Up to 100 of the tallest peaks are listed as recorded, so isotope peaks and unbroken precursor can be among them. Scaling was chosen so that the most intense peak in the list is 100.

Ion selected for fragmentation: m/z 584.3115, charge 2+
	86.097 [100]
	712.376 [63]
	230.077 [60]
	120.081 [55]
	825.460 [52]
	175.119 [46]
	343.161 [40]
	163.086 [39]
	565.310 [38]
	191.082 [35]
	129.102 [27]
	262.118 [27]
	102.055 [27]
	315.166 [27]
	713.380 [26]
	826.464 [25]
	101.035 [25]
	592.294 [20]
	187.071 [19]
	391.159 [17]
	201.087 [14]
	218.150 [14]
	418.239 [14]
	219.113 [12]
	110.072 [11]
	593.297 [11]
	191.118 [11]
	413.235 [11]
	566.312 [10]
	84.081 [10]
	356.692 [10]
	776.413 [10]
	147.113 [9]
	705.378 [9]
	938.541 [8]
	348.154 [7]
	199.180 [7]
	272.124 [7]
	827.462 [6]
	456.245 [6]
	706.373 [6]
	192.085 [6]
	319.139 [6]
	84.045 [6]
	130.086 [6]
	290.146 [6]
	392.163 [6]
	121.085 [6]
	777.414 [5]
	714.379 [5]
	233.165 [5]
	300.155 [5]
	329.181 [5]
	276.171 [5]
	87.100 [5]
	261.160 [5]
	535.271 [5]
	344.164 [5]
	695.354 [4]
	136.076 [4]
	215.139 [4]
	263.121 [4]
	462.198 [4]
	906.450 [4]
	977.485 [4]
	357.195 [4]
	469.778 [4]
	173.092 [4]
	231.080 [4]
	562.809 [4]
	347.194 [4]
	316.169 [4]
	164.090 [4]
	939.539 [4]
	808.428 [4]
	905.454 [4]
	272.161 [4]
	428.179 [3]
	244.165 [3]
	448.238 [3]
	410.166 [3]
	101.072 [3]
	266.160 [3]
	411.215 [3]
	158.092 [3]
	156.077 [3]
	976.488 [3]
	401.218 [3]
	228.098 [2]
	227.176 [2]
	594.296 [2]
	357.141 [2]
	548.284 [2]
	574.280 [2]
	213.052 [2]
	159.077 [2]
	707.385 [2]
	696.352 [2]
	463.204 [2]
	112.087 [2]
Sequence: [Carbamyl]-GEILFFKDR
ID confidence: 99%
Molecular formula: C54H82N14O15 | Theoretical neutral mass: 1166.6084 Da | Backbone bonds with an ion: 8 of 8 | From protein: Neutrophil collagenase (MMP8, P22894) | Residues: 293-301 | Measured neutral mass: 1166.608 Da
Peaks accounted for: 84.05 = E-18 immonium; 84.08 = K-17 immonium; 86.10 = L/I immonium; 87.10 = L/I immonium+i; 101.04 = b1; 102.06 = E immonium; 112.09 = R-17 immonium; 120.08 = F immonium; 121.09 = F immonium+i; 158.09 = y1-17; 175.12 = y1; 199.18 = int(IL-28); 227.18 = int(IL); 230.08 = b2; 231.08 = b2+i; 233.17 = int(LF-28); 261.16 = int(LF); 276.17 = int(FK); 290.15 = y2; 315.17 = a3; 316.17 = a3+i; 343.16 = b3; 344.16 = b3+i; 356.69 = y5^2; 357.20 = y5^2+i; 401.22 = y3-17; 413.24 = y6^2; 418.24 = y3; 456.25 = b4; 469.78 = y7^2; 548.28 = y4-17; 565.31 = y4; 566.31 = y4+i; 695.35 = y5-17; 696.35 = y5-17+i; 712.38 = y5; 713.38 = y5+i; 714.38 = y5+2i; 808.43 = y6-17; 825.46 = y6; 826.46 = y6+i; 827.46 = y6+2i; 938.54 = y7; 939.54 = y7+i

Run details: The biological source of the sample is Homo sapiens. Sample details: material: lung tissue; clinical group: lung squamous cell carcinoma tumor; method: label-free LC-MS/MS, Q Exactive, basic reversed-phase fractionation; fraction: bRPLC fraction 09. Protease for the digest: trypsin. Fragmentation was carried out by HCD.